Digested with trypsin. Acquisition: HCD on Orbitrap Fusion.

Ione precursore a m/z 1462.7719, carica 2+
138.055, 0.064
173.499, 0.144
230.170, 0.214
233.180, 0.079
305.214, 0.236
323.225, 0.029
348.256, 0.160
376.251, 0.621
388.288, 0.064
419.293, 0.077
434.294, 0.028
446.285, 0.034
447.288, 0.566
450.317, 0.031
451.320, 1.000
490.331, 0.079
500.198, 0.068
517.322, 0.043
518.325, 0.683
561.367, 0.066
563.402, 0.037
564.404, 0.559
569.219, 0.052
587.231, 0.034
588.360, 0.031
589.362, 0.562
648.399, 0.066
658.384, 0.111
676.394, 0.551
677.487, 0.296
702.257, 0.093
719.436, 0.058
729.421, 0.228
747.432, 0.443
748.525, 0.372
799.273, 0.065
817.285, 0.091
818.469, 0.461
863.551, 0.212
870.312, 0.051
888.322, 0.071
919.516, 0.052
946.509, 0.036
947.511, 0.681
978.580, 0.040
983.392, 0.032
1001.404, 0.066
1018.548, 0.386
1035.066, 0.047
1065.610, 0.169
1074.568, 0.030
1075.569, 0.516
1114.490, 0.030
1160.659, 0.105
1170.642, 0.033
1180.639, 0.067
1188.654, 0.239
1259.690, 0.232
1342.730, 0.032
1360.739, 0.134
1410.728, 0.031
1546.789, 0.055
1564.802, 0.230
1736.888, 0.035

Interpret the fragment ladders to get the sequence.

The neutral mass calculated from the precursor m/z 1462.7719 and charge 2+ is 2923.529 Da.

y ladder, starting at 19.018 for water plus a proton, read from the C-terminus:
y1 451.320: +432.302 = K(+304.21)
y2 564.404: +113.084 = L/I
y3 677.487: +113.083 = L/I
y4 748.525: +71.038 = A
y5 863.551: +115.026 = D
y6 978.580: +115.029 = D
y7 1065.610: +87.030 = S
y8 1180.639: +115.029 = D
y10 1410.728: +230.089 = maybe E + T, or M + V; order not shown
y12 1564.802: +154.074 = maybe G + P; order not shown
y14 1736.888: +172.086 = maybe A + T; order not shown
From the final y ion to the whole peptide (MH+): 1187.65 = a gap (residues unknown)

b ions: N-terminus first, starting mass one proton (1.007):
b1 376.251: +375.244 = A with the terminal +304.21
b2 447.288: +71.037 = A
b3 518.325: +71.037 = A
b4 589.362: +71.037 = A
b5 676.394: +87.032 = S
b6 747.432: +71.038 = A
b7 818.469: +71.037 = A
b8 947.511: +129.042 = E
b9 1018.548: +71.037 = A
b10 1075.569: +57.021 = G
b11 1188.654: +113.085 = L/I
b12 1259.690: +71.036 = A
b13 1360.739: +101.049 = T

These singly charged ions give only part of the sequence: [TMTpro]-AAAASAAEAGLAT{154.074}{230.089}DSDDALLK[TMTpro]. Read L as L or I.

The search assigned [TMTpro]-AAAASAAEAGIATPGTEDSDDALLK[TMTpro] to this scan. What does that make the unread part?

- PG: calculated 154.074, observed 154.074
- TE: calculated 230.090, observed 230.089
Peptide mass: 2923.527 Da (calculated).

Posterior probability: 0.99
Assignments: {"y1": 451.32, "y2": 564.40, "y3": 677.49, "y4": 748.53, "y5": 863.55, "y6": 978.58, "y7": 1065.61, "y8": 1180.64, "y10": 1410.73, "y12": 1564.80, "y14": 1736.89, "b1": 376.25, "b2": 447.29, "b3": 518.33, "b4": 589.36, "b5": 676.39, "b6": 747.43, "b7": 818.47, "b8": 947.51, "b9": 1018.55, "b10": 1075.57, "b11": 1188.65, "b12": 1259.69, "b13": 1360.74, "y1-NH3": 434.29, "y12-H2O": 1546.79, "b5-H2O": 658.38, "b6-H2O": 729.42, "b11-H2O": 1170.64, "b13-H2O": 1342.73, "a1": 348.26, "a2": 419.29, "a3": 490.33, "a4": 561.37, "a5": 648.40, "a6": 719.44, "a8": 919.52, "a11": 1160.66, "int PGTED": 500.20, "int PGTEDS": 587.23, "cleaved tag": 305.21}